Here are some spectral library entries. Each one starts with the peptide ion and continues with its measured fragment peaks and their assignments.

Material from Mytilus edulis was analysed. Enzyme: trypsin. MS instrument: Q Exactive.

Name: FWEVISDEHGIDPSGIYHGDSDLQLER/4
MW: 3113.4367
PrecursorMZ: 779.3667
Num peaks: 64
229.117 9 int. EV
261.138 4
267.107 6 int. EH
299.101 4
301.128 7 int. YH
306.159 56 a2
316.126 10 int. WE
327.201 6
334.154 43 b2
415.197 4 int. WEV
417.245 5 y3
423.198 11 int. HGID
463.196 21 b3
469.167 4 int. SDEH
526.186 6
534.229 5
545.301 4 y4
552.239 4
582.253 4
585.279 30 y10++
639.270 7
649.289 4
655.312 6
658.388 32 y5
666.810 16 y11++
703.666 9 y19+++
738.339 4
751.860 7 y13++
754.297 15
795.377 5 y14++
810.358 6
814.037 9 y22+++
843.905 52 y15++
849.368 5
851.734 10 y23+++
852.066 19 y23+++ 13C
860.442 27 y7
867.382 19
884.745 5 y24+++
885.084 12 y24+++ 13C
901.412 9 y16++
901.925 8
921.767 4
927.774 9 y25+++
940.446 4
958.462 5
966.449 10
972.529 9
975.467 16 y8
980.460 5
986.471 21 y18++
1032.492 100 y9
1055.001 12 y19++
1077.481 7
1095.494 22
1108.486 6
1169.550 46 y10
1220.553 4 y22++
1221.046 12 y22++ 13C
1332.612 27 y11
1336.595 6
1449.674 6
1612.744 5
1686.800 19 y15
Conf.: confident, 99%

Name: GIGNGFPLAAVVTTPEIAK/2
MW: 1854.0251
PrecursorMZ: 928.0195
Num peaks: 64
129.102 9 y1-H2O
130.087 5 y1-NH3
136.075 24
143.117 26 a2
147.113 7 y1
159.092 7
169.133 7
171.112 12 b2
172.071 5 int. GN
183.148 13 int. PL-CO
185.091 8
197.129 7
199.107 10 int. TP
211.143 10 int. PL
218.149 6 y2
227.102 11 int. PE
237.124 6
242.150 7 int. AAV
244.165 15
245.165 9
254.149 10
282.181 10 int. PLA
297.156 9
313.185 7
331.141 8
331.235 8 y3
340.186 9 int. PEI
353.217 23 int. PLAA
354.174 7
379.499 6
388.161 24
399.201 7 b5
400.211 7
402.115 8
411.223 9 int. PEIA
416.155 40
427.212 5
452.286 25 int. PLAAV
487.163 9
501.248 22
518.271 12
528.256 11 b6-H2O
529.242 10 b6-NH3
557.329 72 y5
558.206 11
572.217 9
602.903 7
606.290 7
658.377 9 y6
759.422 27 y7
760.435 9
858.489 33 y8
875.429 8
957.567 24 y9
1028.597 15 y10
1052.504 12
1100.626 12
1141.550 10
1229.609 13
1230.639 8
1235.583 9
1309.777 100 y13
1368.975 8
1885.928 9
Conf.: confident, 99%

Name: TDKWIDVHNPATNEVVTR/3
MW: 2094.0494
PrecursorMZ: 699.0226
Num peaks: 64
147.112 10
159.091 10 W immonium
169.096 7
169.133 7
173.128 6
175.118 9 y1
199.180 5
201.122 22
217.081 6 b2
226.118 9
229.117 18
237.134 7
252.109 9
266.124 26
284.123 13
342.201 13
343.233 11
351.177 6 int. VHN
379.207 19
474.300 9 y4
484.759 5 y9-H2O++
493.764 5 y9++
510.248 10
513.239 6 b4-H2O
531.253 11 b4
558.358 9
571.793 17
579.278 9
585.228 9
585.316 6
619.312 6 y11++
635.294 47
673.385 12
708.308 8
717.388 13 y6
726.323 19
759.367 7 b6
765.365 8
767.400 17
785.366 5
800.351 15
818.436 25 y7
827.369 5
842.402 17
855.363 58
858.429 7 b7
859.456 15
876.440 5
880.483 6
889.468 13 y8
926.434 8
943.447 26
954.431 20
955.419 5
968.500 7 y9-H2O
974.492 13
986.524 100 y9
996.483 5
1045.527 17
1056.526 18
1083.538 5 y10-NH3
1100.564 27 y10
1142.578 36
1237.619 5 y11
Conf.: confident, 99%

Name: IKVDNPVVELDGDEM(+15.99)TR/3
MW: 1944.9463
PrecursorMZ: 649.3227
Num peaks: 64
169.133 15 int. PV-CO
175.118 17 y1
197.128 23 int. PV
201.122 15 int. VE-CO
209.102 13
215.138 13
225.122 6
229.118 20 int. VE
242.186 5 b2
276.165 11 y2
284.125 12
296.196 6 int. PVV
320.194 11
322.186 21
325.188 5 b6-H2O++
325.680 6 b6-NH3++
329.143 9 int. VDN
334.191 32 b6++
353.217 5
359.203 15 y3-CH4SO
369.729 22
423.199 14 y3
425.238 6 int. PVVE
426.197 13 int. VDNP
440.211 5
449.790 9
452.286 5
456.284 8 b4
457.233 5
485.234 5
488.244 40 y4-CH4SO
552.242 40 y4
553.300 36 b5-NH3
554.294 13
570.322 83 b5
585.228 12
603.270 10 y5-CH4SO
660.293 91 y6-CH4SO
667.271 9 y5
667.373 19 b6
724.289 82 y6
752.436 4
766.444 49 b7
775.320 100 y7-CH4SO
798.343 16
821.309 15 y7-H2O
839.317 87 y7
849.474 5
865.519 28 b8
870.396 5
881.458 5
888.402 38 y8-CH4SO
898.575 25
952.398 39 y8
994.548 28 b9
999.433 5
1017.444 26 y9-CH4SO
1064.427 5 y9-NH3
1080.498 6
1081.450 21 y9
1116.514 40 y10-CH4SO
1162.503 5 y10-H2O
1180.515 20 y10
1181.502 17
Conf.: confident, 99%

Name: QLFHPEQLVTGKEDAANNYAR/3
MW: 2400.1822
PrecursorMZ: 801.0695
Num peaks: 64
175.119 12 y1
186.123 17 int. GK
187.107 25
196.144 14
197.128 14
214.155 26 a2
215.102 25
224.139 20 b2-H2O
227.101 13 int. PE
242.149 21 b2
247.108 12
257.138 17 int. FH-CO
275.106 15
283.111 21
285.134 19 int. FH
311.105 20
355.160 42 int. PEQ
362.138 76
374.239 14
389.218 15 b3
398.137 12
409.217 11 y3
426.210 11
431.713 23 b7-H2O++
468.243 23 int. PEQL
475.286 12
480.273 13
481.254 33
508.267 18 b4-H2O
509.254 33 b4-NH3
523.259 11 y4
526.276 16 b4
562.320 24
567.312 16 int. PEQLV
637.305 26 y5
708.343 40 y6
747.401 23
752.378 13 b6
779.378 84 y7
795.065 13 precursor-H2O+++
795.397 43 precursor-NH3+++
804.420 100
863.406 32 b7-NH3
880.424 18 b7
894.405 87 y8
929.951 12 y17-NH3++
938.463 62 y17++
975.500 12 b8-H2O
976.488 35 b8-NH3
990.498 67
993.514 19 b8
998.490 13
1006.433 14
1007.490 20
1023.449 96 y9
1074.568 12 b9-H2O
1075.556 26 b9-NH3
1077.531 72
1151.536 21 y10
1208.567 66 y11
1240.594 54
1292.592 11 y12-NH3
1309.613 88 y12
1408.683 22 y13
Conf.: confident, 99%